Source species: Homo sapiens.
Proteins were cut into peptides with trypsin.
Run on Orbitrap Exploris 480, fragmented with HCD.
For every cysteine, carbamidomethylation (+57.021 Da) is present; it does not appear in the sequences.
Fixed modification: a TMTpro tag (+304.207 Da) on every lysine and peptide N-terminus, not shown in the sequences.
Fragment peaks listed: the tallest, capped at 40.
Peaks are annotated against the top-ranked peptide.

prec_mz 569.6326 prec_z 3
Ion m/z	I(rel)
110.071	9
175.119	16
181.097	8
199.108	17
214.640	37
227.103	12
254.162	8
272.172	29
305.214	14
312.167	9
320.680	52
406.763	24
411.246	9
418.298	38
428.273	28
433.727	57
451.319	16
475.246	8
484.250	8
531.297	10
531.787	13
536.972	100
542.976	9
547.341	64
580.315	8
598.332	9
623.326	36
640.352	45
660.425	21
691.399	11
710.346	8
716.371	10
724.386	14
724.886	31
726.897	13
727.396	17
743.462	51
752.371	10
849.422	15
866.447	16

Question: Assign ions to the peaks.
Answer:
ion	m/z
prec-H3PO4^3	536.972
b2	547.341
y7^2	433.727
y5^2	320.680
b4-H3PO4	743.462
y5	640.352
b1	418.298
y3^2	214.640
y5-NH3	623.326
y2	272.172
y3	428.273
b3	660.425
int PE-CO	199.108
y1	175.119
y7	866.447
y7-NH3	849.422
cleaved tag	305.214
y9-H3PO4^2	531.787
int PE	227.103
y6-NH3	752.371
y5-NH3^2	312.167
y3-NH3	411.246
y2-H2O	254.162
y8-H3PO4^2	475.246

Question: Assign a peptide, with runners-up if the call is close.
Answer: LELT[+79.9663]PEPDRPR
Estimated confidence: 99%

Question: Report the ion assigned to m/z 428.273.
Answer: The ion y3 gives the peak at m/z 428.273; it corresponds to the last 3 residues (RPR), charge 1+.

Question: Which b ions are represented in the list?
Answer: b1, b2 and b3.